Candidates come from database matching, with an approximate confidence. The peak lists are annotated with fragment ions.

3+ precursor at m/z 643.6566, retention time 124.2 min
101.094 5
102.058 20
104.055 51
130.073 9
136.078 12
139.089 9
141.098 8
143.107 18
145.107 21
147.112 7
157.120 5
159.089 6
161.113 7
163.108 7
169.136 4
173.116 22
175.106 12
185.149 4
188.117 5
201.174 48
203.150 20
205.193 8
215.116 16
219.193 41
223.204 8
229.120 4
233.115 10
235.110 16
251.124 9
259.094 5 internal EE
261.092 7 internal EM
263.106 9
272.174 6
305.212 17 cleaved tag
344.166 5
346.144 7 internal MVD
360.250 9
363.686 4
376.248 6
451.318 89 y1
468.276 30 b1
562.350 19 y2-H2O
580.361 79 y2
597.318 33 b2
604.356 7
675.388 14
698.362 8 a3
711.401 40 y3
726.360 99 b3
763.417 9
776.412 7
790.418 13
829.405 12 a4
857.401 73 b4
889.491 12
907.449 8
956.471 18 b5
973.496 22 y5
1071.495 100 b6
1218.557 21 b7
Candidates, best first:
1. [iTRAQ8plex]-YEEMVDFMEK[iTRAQ8plex] (99%)
PTMs: an iTRAQ 8-plex tag on the N-terminus and an iTRAQ 8-plex tag on K10; Calculated mass: 1927.9521 Da; Explained intensity: 57%; Bonds covered: 9 of 9; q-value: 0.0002; Order not shown by the fragments: none

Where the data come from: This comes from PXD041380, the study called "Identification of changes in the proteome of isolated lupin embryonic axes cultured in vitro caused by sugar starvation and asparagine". The study covers Lupinus albus and Lupinus mutabilis. Sample details: material: embryonic axes; time: 96 h in vitro culture; medium: Heller medium. The proteins had been digested by trypsin. MS instrument: Q Exactive.